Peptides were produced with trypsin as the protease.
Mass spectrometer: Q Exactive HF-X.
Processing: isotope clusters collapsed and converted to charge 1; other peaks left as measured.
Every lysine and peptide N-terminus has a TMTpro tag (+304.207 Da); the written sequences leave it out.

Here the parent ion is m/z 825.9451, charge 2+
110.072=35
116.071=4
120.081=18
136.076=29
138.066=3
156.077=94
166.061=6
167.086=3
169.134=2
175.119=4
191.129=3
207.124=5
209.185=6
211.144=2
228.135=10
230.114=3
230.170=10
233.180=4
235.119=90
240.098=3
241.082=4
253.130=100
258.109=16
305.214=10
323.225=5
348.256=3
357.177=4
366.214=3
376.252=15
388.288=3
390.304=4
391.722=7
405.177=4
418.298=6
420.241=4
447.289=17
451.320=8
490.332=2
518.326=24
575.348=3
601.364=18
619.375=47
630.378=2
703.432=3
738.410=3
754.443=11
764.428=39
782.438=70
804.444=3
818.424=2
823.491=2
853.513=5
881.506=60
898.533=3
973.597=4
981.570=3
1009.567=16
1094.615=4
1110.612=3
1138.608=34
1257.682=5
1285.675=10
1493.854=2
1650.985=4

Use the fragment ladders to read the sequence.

The precursor ion (m/z 825.9451, charge 2+) has a neutral mass of 1649.876 Da.

The y-ion series, read from the C-terminus, with a start of 19.018 (water plus a proton):
y1 156.077: +137.059 = H
y2 253.130: +97.053 = P
y3 366.214: +113.084 = L/I
Interval from the last y ion to the full peptide (MH+): 1284.67 = unidentified residues

Starting from a proton (1.007), the b series reads from the N-terminus:
b1 376.252: +375.245 = A with the terminal +304.21
b2 447.289: +71.037 = A
b3 518.326: +71.037 = A
b4 619.375: +101.049 = T
b5 782.438: +163.063 = Y
b6 881.506: +99.068 = V
b7 1009.567: +128.061 = Q
b8 1138.608: +129.041 = E
b9 1285.675: +147.067 = F
MH+ less water exceeds the last b ion by 347.20, corresponding to unidentified residues

The matching peptide is AAATYVQEFLPH; 1649.874 Da is its calculated mass. The masses do not tell L from I, so that choice is not read from the ladders.

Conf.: 99%
Peak labels: [(110.072, "immonium H"), (120.081, "immonium F"), (136.076, "immonium Y"), (138.066, "y1-H2O"), (156.077, "y1"), (211.144, "internal LP"), (228.135, "internal VQ"), (230.114, "internal QE-CO"), (235.119, "y2-H2O"), (240.098, "internal QE-H2O"), (253.130, "y2"), (258.109, "internal QE"), (305.214, "cleaved tag"), (348.256, "a1"), (357.177, "internal VQE"), (366.214, "y3"), (376.252, "b1"), (405.177, "internal QEF"), (447.289, "b2"), (490.332, "a3"), (518.326, "b3"), (601.364, "b4-H2O"), (619.375, "b4"), (754.443, "a5"), (764.428, "b5-H2O"), (782.438, "b5"), (853.513, "a6"), (881.506, "b6"), (981.570, "a7"), (1009.567, "b7"), (1110.612, "a8"), (1138.608, "b8"), (1257.682, "a9"), (1285.675, "b9")]